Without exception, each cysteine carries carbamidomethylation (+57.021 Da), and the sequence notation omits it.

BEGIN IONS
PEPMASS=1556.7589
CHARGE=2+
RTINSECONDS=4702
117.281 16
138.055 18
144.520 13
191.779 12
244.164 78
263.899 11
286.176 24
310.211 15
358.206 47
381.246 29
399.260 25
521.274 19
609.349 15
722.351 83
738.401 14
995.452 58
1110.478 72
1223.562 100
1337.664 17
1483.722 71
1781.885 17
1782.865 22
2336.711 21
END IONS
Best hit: LLTALNECTEWGQIFILDCLSNYNPK (prob. 90%)
Modifications: only the fixed ones | Formula: C139H214N34O43S2 | Theoretical neutral mass: 3111.5045 Da | Bond coverage: 10 of 25 | Protein: AP-2 complex subunit beta (AP2B1, P63010) | Organism: Homo sapiens | Order not fixed by the main ion series: L1-A4, L5-W11, G12-I14, F15-I16, C19-L20, S21-N22, P25-K26
What each peak is: 244.164: y2 | 358.206: y3 | 521.274: y4 | 722.351: y6 | 995.452: y8 | 1110.478: y9 | 1223.562: y10 | 1483.722: y12 | 1781.885: y15 | 399.260: b4 | 310.211: b3-H2O | 381.246: b4-H2O | 609.349: b6-NH3 | 738.401: b7-NH3 | 286.176: int. LTA

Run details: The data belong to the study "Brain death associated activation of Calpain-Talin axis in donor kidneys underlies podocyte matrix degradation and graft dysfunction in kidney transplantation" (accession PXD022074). Sample source (organism): Homo sapiens. Sample conditions: run type: fraction series; material: kidney cortex biopsy, pooled; fraction: gel slice 07. Proteolysis was carried out with trypsin. Spectra were acquired on Q Exactive HF.